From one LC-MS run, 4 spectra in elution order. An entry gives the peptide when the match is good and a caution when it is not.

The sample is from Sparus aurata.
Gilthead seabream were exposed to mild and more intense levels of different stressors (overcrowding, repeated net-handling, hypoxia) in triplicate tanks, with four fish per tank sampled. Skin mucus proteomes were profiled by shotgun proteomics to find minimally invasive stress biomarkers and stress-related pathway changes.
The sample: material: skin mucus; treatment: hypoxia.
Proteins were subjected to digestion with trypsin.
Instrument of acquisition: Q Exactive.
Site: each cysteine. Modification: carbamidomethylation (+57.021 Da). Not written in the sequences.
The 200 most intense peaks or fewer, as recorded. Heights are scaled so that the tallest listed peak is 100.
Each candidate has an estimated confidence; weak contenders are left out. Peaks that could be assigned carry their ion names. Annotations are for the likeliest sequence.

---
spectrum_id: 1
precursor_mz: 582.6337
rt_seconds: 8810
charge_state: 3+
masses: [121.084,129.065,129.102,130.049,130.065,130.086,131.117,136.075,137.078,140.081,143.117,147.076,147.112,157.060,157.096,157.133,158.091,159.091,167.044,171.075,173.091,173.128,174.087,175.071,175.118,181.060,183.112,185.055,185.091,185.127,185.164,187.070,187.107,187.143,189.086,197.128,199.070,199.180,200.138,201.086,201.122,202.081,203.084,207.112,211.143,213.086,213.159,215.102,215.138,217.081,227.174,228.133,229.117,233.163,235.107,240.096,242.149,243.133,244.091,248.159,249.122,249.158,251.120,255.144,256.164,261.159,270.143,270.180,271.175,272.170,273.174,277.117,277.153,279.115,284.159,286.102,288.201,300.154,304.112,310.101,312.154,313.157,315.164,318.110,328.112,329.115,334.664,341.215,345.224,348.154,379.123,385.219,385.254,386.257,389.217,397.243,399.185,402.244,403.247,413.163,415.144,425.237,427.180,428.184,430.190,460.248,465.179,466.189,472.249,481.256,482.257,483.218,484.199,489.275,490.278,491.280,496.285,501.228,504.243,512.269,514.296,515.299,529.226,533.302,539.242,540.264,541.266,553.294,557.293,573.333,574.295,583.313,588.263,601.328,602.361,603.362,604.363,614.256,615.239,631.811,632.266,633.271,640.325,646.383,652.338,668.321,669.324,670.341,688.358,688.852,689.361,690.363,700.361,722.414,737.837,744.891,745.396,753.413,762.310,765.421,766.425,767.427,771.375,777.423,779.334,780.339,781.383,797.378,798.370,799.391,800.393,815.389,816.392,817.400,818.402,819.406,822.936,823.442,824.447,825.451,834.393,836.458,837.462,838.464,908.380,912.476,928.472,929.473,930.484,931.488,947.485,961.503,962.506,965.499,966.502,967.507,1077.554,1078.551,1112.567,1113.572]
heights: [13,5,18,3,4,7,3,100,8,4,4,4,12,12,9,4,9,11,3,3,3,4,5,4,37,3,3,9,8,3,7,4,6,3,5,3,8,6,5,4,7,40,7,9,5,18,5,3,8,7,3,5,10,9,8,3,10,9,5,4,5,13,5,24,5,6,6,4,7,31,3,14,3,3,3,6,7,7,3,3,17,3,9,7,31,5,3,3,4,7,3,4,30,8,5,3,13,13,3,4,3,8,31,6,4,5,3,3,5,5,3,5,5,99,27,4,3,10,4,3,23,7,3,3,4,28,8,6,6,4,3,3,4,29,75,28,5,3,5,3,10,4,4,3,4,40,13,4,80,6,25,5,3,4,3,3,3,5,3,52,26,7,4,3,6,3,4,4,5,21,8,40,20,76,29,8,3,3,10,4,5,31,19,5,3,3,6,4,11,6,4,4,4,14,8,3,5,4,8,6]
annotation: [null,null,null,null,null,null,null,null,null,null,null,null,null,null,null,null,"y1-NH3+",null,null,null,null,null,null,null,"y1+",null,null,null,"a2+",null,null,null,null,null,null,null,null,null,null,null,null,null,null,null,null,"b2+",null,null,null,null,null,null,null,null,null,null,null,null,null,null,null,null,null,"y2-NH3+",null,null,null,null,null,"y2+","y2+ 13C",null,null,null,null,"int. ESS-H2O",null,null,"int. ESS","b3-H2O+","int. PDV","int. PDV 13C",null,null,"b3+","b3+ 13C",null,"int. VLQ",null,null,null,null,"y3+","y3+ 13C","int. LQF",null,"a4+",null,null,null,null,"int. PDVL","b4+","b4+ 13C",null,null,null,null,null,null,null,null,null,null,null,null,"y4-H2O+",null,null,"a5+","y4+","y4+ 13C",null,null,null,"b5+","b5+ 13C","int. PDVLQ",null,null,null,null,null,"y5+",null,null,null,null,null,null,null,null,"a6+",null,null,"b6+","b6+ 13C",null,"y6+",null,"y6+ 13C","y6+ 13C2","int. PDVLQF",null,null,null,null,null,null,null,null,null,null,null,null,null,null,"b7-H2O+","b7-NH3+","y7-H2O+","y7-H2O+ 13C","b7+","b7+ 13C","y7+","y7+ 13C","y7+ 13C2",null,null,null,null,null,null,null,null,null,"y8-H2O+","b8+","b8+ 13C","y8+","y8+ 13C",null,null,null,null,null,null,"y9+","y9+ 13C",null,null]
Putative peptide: DPDVLQFLESSELPR picked at isotope +1
How sure: 0.99
Close rivals: n/a
Chemical formula: C77H121N19O27 | Theoretical neutral mass: 1743.8679 Da | Measured neutral mass: 1744.879 Da (M+1 peak)

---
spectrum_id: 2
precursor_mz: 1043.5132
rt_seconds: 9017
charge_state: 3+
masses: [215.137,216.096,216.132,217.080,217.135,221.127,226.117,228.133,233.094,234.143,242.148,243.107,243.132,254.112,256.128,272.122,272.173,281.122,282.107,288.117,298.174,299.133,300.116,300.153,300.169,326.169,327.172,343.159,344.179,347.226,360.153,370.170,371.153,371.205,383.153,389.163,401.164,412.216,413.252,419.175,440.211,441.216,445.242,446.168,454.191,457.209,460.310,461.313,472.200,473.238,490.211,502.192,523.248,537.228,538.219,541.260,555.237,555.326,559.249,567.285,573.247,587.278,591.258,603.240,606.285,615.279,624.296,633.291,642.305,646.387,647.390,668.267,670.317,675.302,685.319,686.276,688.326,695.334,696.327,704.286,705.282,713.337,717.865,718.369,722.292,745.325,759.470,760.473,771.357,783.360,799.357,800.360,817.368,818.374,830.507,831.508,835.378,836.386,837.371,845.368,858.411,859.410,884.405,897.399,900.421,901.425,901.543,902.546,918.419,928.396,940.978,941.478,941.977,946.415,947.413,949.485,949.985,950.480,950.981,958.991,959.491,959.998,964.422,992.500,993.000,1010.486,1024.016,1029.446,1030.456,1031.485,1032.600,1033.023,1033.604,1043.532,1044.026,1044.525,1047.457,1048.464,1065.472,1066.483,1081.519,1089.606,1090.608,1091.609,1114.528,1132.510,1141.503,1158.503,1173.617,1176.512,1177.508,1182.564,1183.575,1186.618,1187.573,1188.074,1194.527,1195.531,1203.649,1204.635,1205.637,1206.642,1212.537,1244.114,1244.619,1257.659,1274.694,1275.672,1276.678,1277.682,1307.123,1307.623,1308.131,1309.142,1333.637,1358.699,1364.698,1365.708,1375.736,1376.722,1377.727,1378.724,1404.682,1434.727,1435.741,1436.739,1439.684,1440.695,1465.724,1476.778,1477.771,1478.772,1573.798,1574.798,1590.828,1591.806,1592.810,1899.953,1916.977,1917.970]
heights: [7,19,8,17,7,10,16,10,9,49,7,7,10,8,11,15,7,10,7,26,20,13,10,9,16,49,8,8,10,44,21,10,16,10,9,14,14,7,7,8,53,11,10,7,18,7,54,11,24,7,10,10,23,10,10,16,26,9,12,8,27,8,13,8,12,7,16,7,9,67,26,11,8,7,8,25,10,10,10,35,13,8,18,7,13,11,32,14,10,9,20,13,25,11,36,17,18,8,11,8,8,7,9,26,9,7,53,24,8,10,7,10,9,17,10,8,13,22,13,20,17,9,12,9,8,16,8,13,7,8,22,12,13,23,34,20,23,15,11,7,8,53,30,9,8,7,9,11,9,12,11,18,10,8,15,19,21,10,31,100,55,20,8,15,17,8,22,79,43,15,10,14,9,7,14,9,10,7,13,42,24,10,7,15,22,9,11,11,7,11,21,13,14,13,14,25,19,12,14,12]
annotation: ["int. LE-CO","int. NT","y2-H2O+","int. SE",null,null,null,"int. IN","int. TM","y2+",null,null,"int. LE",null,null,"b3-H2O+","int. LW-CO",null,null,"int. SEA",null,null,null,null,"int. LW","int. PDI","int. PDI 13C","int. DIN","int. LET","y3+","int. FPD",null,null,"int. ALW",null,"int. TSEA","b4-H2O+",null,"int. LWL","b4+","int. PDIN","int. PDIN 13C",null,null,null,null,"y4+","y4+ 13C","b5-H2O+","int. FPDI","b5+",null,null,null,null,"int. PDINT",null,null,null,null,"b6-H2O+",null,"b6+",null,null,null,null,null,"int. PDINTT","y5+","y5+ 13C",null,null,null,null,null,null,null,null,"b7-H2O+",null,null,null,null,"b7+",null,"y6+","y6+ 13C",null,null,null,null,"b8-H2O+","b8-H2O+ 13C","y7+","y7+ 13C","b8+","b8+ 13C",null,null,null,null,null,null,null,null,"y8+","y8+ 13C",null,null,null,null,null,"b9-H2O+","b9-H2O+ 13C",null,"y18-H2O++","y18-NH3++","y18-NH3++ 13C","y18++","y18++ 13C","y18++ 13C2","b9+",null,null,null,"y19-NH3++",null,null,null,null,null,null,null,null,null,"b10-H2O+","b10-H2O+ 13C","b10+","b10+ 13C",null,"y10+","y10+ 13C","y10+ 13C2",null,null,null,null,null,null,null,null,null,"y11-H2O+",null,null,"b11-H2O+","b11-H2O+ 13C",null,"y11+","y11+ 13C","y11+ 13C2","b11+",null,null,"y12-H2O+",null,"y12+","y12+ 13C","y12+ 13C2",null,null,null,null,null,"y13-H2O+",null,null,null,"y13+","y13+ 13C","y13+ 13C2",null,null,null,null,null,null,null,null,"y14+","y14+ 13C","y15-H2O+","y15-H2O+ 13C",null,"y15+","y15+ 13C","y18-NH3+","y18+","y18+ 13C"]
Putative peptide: TTSEATMLETFPDINTTAN[+0.9840]GMAALWLLSK
How sure: 0.95
Close rivals: n/a
Chemical formula: C137H218N32O47S2 | Theoretical neutral mass: 3127.5094 Da | Measured neutral mass: 3127.518 Da

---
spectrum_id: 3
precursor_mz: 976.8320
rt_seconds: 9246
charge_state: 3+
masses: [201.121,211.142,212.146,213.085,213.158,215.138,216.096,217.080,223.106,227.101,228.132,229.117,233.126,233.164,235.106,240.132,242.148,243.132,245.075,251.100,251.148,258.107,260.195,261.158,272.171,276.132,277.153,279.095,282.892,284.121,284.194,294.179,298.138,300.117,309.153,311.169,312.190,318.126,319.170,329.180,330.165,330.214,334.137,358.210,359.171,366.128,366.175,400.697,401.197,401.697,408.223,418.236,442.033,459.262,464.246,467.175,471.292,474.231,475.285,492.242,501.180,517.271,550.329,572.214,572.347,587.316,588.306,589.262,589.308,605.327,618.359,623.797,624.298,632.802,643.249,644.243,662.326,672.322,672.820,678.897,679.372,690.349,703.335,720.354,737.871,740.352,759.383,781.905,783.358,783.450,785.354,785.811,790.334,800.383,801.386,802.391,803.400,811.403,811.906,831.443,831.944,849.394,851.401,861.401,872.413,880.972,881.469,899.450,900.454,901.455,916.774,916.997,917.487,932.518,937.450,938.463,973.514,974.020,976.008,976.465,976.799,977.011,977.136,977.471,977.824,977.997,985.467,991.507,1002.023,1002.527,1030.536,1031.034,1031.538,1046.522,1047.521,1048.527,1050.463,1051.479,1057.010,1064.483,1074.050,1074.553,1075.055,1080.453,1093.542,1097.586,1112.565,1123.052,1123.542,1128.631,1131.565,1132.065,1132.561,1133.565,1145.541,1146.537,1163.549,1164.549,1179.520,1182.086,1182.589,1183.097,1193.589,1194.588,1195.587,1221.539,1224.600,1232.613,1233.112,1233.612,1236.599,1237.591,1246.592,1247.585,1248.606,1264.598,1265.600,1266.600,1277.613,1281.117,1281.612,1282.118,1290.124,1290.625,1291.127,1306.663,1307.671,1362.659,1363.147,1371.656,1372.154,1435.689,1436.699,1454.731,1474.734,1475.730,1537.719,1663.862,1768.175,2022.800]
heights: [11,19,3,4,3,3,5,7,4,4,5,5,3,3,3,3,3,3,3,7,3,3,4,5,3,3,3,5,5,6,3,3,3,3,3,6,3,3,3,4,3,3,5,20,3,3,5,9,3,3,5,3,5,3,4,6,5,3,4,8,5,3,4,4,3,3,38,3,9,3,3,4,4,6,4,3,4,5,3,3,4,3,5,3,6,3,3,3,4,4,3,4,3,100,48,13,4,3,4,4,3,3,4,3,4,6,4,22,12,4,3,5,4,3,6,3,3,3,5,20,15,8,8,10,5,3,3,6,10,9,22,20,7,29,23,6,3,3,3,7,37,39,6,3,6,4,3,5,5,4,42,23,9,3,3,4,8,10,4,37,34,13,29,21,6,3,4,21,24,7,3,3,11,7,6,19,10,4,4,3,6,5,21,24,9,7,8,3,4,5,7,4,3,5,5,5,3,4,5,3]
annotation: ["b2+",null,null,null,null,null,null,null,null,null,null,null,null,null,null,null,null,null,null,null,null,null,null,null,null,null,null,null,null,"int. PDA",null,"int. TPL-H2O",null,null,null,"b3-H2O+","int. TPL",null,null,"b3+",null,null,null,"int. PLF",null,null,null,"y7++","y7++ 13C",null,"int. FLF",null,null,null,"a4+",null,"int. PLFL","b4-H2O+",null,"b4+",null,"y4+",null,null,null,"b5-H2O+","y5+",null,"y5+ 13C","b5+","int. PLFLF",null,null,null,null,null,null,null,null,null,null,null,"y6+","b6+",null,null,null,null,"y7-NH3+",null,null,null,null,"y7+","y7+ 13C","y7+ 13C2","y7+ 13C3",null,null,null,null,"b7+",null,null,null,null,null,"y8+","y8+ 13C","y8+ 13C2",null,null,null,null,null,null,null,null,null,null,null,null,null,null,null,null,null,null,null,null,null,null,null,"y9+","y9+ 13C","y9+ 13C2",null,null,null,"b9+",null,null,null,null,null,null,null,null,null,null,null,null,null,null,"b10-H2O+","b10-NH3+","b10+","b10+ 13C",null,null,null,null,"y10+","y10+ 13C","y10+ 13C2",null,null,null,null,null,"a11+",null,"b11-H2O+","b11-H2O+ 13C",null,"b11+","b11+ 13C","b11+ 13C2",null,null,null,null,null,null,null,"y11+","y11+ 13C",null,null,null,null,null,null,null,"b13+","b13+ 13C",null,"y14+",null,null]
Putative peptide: LSQYLDESQVTPLFLFFVPDALNDR picked at isotope +1
How sure: 0.99
Close rivals: n/a
Chemical formula: C136H203N31O41 | Theoretical neutral mass: 2926.4753 Da | Measured neutral mass: 2927.474 Da (M+1 peak)

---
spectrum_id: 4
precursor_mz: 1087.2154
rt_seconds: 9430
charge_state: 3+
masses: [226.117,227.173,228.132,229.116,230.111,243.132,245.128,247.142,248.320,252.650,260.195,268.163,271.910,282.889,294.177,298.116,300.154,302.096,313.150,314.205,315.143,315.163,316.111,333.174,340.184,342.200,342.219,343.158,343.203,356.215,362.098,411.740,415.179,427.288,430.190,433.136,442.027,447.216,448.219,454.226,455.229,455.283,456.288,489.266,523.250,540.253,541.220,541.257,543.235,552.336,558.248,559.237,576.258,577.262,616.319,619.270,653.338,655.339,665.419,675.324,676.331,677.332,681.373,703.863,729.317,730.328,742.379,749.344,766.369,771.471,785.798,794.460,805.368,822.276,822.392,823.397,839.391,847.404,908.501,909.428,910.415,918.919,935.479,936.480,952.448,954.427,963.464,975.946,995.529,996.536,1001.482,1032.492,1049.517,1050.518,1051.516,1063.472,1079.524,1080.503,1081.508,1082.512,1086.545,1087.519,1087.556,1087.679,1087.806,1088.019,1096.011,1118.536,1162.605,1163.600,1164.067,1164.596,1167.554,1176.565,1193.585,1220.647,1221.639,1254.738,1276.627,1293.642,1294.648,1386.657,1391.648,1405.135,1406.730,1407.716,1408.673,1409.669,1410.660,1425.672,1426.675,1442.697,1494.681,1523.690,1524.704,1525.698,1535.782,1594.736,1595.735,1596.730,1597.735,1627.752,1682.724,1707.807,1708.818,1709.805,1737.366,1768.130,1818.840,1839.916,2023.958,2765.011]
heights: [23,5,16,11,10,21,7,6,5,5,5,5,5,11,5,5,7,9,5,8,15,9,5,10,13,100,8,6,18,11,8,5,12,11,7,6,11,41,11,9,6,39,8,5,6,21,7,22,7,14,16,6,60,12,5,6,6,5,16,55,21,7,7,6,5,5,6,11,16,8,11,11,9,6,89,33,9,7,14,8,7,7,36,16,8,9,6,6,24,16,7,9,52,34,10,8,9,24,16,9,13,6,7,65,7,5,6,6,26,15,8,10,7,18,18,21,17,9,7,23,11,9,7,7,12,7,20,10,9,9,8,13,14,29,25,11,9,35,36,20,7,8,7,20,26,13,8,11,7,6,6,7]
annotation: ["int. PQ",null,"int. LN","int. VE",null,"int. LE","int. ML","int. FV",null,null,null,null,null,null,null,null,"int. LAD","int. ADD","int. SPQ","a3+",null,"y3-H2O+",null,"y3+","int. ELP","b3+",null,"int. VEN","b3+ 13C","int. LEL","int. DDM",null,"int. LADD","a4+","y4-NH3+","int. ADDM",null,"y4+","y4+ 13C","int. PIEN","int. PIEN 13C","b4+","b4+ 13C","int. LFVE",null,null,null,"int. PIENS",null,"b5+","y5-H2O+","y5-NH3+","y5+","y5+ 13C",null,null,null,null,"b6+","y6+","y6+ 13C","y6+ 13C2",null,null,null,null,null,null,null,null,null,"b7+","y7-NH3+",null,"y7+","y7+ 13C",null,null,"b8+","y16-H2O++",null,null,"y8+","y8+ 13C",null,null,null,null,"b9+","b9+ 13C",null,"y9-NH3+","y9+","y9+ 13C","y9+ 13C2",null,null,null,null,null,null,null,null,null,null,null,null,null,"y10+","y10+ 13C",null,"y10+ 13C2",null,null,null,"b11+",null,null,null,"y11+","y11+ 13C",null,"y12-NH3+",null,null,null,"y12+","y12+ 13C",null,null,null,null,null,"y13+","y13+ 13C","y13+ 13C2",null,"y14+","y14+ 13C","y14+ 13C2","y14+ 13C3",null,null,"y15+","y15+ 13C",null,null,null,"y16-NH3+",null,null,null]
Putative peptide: VLELPIENSPQW[+15.9949]QLADDMLNLFVENEGK picked at isotope +2
How sure: 0.80
Close rivals: VLELPIENSP[+15.9949]QWQLADDMLNLFVENEGK picked at isotope +2 (confidence 0.20)
Measured neutral mass: 3258.624 Da (M+2 peak)